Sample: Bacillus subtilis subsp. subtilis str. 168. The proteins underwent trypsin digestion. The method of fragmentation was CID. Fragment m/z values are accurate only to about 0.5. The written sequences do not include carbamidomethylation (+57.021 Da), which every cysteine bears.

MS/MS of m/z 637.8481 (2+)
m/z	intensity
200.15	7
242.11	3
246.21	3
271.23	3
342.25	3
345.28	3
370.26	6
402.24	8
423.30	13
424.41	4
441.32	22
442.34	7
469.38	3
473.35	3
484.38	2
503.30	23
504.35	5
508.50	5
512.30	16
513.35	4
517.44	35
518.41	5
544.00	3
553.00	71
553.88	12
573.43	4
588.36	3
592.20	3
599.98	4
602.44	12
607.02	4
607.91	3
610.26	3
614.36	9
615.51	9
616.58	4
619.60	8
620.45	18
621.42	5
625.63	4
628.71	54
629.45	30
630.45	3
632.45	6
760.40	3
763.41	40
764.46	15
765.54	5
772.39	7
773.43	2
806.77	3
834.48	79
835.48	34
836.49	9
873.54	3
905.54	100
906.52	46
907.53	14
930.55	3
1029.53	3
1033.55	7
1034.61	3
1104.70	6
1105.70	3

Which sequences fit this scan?
AVAKAAMETGVAR
Certainty: 99%
Not ruled out: none

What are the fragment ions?
242.11 is b3, 246.21 is y2, 342.25 is a4, 345.28 is y3, 370.26 is b4, 402.24 is y4, 423.30 is b5-H2O, 441.32 is b5, 442.34 is b5+i, 484.38 is a6, 503.30 is y5, 504.35 is y5+i, 512.30 is b6, 513.35 is b6+i, 517.44 is y10²⁺, 553.00 is y11²⁺, 602.44 is y12²⁺, 614.36 is y6-H2O, 628.71 is precursor-H2O²⁺, 632.45 is y6, 763.41 is y7, 764.46 is y7+i, 772.39 is b8, 773.43 is b8+i, 834.48 is y8, 835.48 is y8+i, 873.54 is b9, 905.54 is y9, 906.52 is y9+i, 930.55 is b10, 1029.53 is b11, 1033.55 is y10, 1034.61 is y10+i, 1104.70 is y11, 1105.70 is y11+i

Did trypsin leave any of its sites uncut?
1 in total, after K4.